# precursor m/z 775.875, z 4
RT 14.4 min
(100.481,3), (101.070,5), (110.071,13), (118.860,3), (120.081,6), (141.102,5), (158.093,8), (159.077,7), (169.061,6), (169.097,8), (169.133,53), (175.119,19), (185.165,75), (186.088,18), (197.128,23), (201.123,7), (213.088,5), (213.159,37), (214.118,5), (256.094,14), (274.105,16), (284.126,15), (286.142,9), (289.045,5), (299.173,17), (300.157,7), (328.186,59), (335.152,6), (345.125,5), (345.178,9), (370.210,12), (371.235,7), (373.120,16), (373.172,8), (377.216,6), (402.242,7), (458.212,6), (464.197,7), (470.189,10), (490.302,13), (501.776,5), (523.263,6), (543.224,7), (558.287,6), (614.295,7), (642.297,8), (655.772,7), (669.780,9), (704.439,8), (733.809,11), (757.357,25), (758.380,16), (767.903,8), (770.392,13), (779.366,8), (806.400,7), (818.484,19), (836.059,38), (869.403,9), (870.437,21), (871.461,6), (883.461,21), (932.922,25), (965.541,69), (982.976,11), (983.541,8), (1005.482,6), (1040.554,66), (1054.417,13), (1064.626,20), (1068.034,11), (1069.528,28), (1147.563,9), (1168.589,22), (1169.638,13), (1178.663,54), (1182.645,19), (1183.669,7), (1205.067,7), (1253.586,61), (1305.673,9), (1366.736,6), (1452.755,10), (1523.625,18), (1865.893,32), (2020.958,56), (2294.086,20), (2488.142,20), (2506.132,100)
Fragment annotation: 2506.132 = y21, 185.165 = a2, 1040.554 = y9, 1253.586 = y21(2+), 328.186 = b3, 2020.958 = y17, 169.133 = int. PV-28, 836.059 = y21(3+), 213.159 = b2, 757.357 = y6, 932.922 = y15(2+), 197.128 = int. PV, 1168.589 = y10, 870.437 = y7, 2488.142 = y21-18, 2294.086 = y19, 175.119 = y1, 186.088 = int. QG, 299.173 = int. QGL, 373.120 = int. PDC(cam), 284.126 = int. DAP, 110.071 = H immonium, 1452.755 = y12, 1305.673 = y11, 158.093 = y1-17, 169.097 = int. AP, 642.297 = int. PDC(cam)LGV, 983.541 = y8, 1205.067 = y20(2+), 543.224 = int. PDC(cam)LG, 300.157 = int. LDA, 201.123 = int. LS, 523.263 = y4, 120.081 = F immonium, 213.088 = int. PD, 101.070 = Q immonium, 141.102 = int. AP-28
Possible sequences:
- VLDAPVPDC(cam)LGVHC(cam)DFHQGLLSFYNAR	almost certain, 99%
PTMs: carbamidomethylation on C9 and carbamidomethylation on C14
Molecular formula: C138H206N38O40S2
Theoretical neutral mass: 3099.4695 Da
Bonds covered: 16 of 26
Order not fixed by the main ion series: V1-L2, A4-V6, C9-L10, G11-V12, H13-D15, S22-F23, Y24-A26

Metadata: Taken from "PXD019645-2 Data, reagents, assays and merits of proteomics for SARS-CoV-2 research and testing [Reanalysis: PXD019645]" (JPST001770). Enzyme: trypsin. For these measurements the instrument was Orbitrap Fusion Lumos.